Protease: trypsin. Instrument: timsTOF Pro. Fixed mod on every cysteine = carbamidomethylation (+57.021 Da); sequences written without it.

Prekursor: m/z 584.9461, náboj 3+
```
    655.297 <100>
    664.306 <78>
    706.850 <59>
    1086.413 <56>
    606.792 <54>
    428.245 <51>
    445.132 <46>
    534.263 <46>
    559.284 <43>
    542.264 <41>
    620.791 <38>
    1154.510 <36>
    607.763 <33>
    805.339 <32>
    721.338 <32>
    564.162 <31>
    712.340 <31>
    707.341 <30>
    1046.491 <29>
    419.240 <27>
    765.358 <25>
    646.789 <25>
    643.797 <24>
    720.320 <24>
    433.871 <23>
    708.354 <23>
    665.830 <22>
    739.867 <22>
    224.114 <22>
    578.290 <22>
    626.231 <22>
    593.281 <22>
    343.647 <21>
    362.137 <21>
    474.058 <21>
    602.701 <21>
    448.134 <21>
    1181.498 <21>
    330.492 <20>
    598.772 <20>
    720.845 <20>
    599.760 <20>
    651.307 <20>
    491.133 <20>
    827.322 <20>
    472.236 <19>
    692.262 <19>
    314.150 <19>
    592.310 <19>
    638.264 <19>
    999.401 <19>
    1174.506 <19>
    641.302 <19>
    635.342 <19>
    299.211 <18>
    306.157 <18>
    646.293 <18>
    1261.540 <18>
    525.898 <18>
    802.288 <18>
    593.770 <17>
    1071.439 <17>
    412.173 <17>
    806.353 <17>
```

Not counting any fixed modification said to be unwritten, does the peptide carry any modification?
None to report.

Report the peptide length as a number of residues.
Residue count: 15.

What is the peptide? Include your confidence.
  LKGEMMDLQHGSLFF | 0.99

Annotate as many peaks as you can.
b3 = 299.21, b4 = 428.25, b5-NH3 = 542.26, b5 = 559.28, b11^2+ = 620.79, b12-H2O^2+ = 655.30, b12^2+ = 664.31, y6 = 707.34, b13-NH3^2+ = 712.34, b13^2+ = 720.85, b7 = 805.34, b9 = 1046.49

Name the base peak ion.
The peak at m/z 655.297 is assigned to b12-H2O^2+, which represents the first 12 residues (LKGEMMDLQHGS), charge 2+ after loss of water.

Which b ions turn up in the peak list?
b3, b4, b5, b7, b9, b11, b12 and b13.

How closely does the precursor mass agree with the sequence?
Compared with the calculated m/z (584.9531), the error amounts to -12.0 ppm.